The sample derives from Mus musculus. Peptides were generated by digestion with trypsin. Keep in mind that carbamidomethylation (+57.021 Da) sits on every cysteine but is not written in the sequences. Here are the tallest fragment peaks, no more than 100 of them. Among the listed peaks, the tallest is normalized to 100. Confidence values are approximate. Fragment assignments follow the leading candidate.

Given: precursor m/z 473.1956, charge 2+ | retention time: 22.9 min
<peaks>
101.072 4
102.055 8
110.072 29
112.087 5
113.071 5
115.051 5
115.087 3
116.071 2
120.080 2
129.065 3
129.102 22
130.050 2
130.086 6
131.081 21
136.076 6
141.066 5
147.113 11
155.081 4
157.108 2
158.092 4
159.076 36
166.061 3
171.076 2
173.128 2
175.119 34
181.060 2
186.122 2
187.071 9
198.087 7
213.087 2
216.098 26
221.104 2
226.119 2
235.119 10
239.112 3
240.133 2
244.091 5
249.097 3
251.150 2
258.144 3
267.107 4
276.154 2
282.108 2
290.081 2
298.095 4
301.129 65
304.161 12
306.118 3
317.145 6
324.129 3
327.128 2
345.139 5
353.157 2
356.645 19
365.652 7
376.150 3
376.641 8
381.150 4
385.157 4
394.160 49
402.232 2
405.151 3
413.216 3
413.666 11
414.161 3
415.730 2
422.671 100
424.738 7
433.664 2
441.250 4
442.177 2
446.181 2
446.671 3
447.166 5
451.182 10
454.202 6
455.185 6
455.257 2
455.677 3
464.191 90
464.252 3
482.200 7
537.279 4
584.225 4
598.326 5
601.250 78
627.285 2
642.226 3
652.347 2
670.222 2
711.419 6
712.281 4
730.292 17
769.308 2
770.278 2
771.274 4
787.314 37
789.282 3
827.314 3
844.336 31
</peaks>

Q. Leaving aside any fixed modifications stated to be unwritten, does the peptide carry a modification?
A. No.

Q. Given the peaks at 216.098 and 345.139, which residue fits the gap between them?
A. With a residue mass of 129.043, glutamate (E) matches the gap of 129.041.

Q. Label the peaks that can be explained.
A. y(1) at 175.119 | y(2) at 304.161 | y(3) at 464.191 | y(4) at 601.250 | y(4)^2+ at 301.129 | y(5) at 730.292 | y(5)^2+ at 365.652 | y(6) at 787.314 | y(6)^2+ at 394.160 | y(7) at 844.336 | y(7)^2+ at 422.671 | b(2) at 159.076 | b(3) at 216.098 | b(4) at 345.139 | b(5) at 482.200 | b(6) at 642.226 | b(7) at 771.274 | y(1)-H2O at 157.108 | y(1)-NH3 at 158.092 | y(3)-H2O at 446.181 | y(3)-NH3 at 447.166 | y(4)-NH3 at 584.225 | y(5)-H2O at 712.281 | y(5)-H2O^2+ at 356.645 | y(6)-H2O at 769.308 | y(6)-H2O^2+ at 385.157 | y(7)-NH3 at 827.314 | y(7)-H2O^2+ at 413.666 | y(7)-NH3^2+ at 414.161 | b(2)-H2O at 141.066 | b(3)-H2O at 198.087 | b(4)-H2O at 327.128 | a(2) at 131.081 | a(4) at 317.145 | a(5) at 454.202 | GG internal at 115.051 | GE internal at 187.071 | EH-CO internal at 239.112 | GGE internal at 244.091 | EH-H2O internal at 249.097 | EH internal at 267.107 | CE internal at 290.081 | HC internal at 298.095 | GEH-H2O internal at 306.118 | GEH internal at 324.129 | GGEH internal at 381.150 | Imm-E at 102.055 | Imm-H at 110.072 | Imm-R-NH3 at 112.087

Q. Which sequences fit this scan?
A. TGGEHCER [near certain, 99%]

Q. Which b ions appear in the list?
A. b2, b3, b4, b5, b6 and b7.

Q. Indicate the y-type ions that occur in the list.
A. y1, y2, y3, y4, y5, y6 and y7.